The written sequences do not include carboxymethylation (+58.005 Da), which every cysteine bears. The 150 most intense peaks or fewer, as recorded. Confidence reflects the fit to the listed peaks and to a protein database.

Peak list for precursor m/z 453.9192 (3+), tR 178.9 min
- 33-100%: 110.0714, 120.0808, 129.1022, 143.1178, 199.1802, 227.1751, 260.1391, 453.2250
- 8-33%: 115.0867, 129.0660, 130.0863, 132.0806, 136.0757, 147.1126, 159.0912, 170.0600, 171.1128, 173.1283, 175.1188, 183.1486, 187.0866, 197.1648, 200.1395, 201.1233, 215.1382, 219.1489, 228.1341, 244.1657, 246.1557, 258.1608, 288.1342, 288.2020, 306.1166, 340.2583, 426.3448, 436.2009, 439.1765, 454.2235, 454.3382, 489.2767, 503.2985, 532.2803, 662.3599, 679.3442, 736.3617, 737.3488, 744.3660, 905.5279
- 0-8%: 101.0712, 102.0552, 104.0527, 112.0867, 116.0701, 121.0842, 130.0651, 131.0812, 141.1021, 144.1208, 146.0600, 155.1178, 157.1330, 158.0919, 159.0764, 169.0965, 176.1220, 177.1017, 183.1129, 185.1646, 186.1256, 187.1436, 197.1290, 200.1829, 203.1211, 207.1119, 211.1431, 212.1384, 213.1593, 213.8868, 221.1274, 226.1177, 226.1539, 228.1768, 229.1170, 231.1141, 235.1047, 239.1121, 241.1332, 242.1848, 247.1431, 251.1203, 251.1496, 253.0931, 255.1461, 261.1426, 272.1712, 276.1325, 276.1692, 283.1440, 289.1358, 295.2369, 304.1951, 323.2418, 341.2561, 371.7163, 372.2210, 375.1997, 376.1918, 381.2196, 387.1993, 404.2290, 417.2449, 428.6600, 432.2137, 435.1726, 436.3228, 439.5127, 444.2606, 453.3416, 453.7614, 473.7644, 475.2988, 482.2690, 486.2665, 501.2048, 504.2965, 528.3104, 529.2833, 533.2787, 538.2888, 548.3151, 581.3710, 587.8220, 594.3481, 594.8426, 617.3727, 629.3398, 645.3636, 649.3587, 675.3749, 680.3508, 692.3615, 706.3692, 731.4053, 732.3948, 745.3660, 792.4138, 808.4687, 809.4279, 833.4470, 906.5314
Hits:
1. KFQVLDFTHPK	99%
Theoretical neutral mass: 1358.7347 Da; Matched intensity: 20%; Source protein: Large ribosomal subunit protein uL1m (MRPL1, A0A5F4WM12)
Interpreted peaks: 147.11 [y(1)]; 244.17 [y(2)]; 381.22 [y(3)]; 482.27 [y(4)]; 629.34 [y(5)]; 744.37 [y(6)]; 276.17 [b(2)]; 404.23 [b(3)]; 503.30 [b(4)]; 731.41 [b(6)]; 129.10 [y(1)-H2O]; 130.09 [y(1)-NH3]; 226.15 [y(2)-H2O]; 258.16 [b(2)-H2O]; 387.20 [b(3)-NH3]; 486.27 [b(4)-NH3]; 475.30 [a(4)]; 101.07 [Q immonium]; 110.07 [H immonium]; 120.08 [F immonium]; 121.08 [F immonium 13C]; 745.37 [y(6) 13C]
Probable second peptide in the scan: GLGFDEIR, 2+, precursor 453.74. Ions: 171.11 [b(2)]; 175.12 [y(1)]; 228.13 [b(3)]; 288.20 [y(2)]; 375.20 [b(4)]; 417.24 [y(3)]; 679.34 [y(5)]; 736.36 [y(6)]

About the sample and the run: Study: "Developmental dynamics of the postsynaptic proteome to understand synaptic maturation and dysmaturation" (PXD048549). Species listed for the study: Callithrix jacchus and Mus musculus. Experimental condition: health: normal; time: adult; extract: postsynaptic density fraction. The enzyme used for digestion was trypsin. For these measurements the instrument was Q Exactive HF-X and fragmentation was done by HCD.